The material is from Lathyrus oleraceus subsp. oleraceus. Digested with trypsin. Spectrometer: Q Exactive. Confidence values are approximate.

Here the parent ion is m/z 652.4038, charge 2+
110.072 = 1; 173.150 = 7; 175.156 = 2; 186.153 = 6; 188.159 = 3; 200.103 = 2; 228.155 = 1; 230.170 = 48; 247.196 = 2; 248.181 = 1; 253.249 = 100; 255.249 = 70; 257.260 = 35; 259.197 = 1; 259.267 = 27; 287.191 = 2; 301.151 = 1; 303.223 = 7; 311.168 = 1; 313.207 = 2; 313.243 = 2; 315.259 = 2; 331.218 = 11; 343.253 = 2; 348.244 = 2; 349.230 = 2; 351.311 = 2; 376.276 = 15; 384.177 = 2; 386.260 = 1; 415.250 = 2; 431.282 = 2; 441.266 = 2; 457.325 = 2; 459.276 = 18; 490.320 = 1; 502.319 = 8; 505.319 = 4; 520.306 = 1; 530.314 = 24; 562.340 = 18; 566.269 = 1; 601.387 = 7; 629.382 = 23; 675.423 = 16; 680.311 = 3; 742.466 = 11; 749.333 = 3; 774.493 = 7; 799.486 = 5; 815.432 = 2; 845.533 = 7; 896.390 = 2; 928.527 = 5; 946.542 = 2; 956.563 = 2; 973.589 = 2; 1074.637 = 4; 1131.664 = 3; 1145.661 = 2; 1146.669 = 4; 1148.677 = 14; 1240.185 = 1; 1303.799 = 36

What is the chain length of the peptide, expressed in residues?
The peptide is 8 residues long.

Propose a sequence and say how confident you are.
[+229.1629]-TQAVLGEK[+229.1629]
Posterior probability: 99%

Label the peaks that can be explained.
| m/z | ion |
|---|---|
| 230.170 | tag ion |
| 1303.799 | precursor |
| 530.314 | b(3) |
| 629.382 | b(4) |
| 459.276 | b(2) |
| 562.340 | y(3) |
| 675.423 | y(4) |
| 376.276 | y(1) |
| 331.218 | b(1) |
| 742.466 | b(5) |
| 502.319 | a(3) |
| 601.387 | a(4) |
| 774.493 | y(5) |
| 303.223 | a(1) |
| 845.533 | y(6) |
| 799.486 | b(6) |
| 928.527 | b(7) |
| 505.319 | y(2) |
| 441.266 | b(2)-H2O |
| 431.282 | a(2) |
| 956.563 | y(7)-NH3 |
| 973.589 | y(7) |

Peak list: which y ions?
y1, y2, y3, y4, y5, y6 and y7.

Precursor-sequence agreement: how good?
Against the calculated m/z of 652.4029, the error is +1.3 ppm.

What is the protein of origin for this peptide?
40S ribosomal protein S3-3 (KIW84_063434, A0A9D4WB80, Pisum sativum), residues 55 to 62 (other genes whose proteins hold it: 2).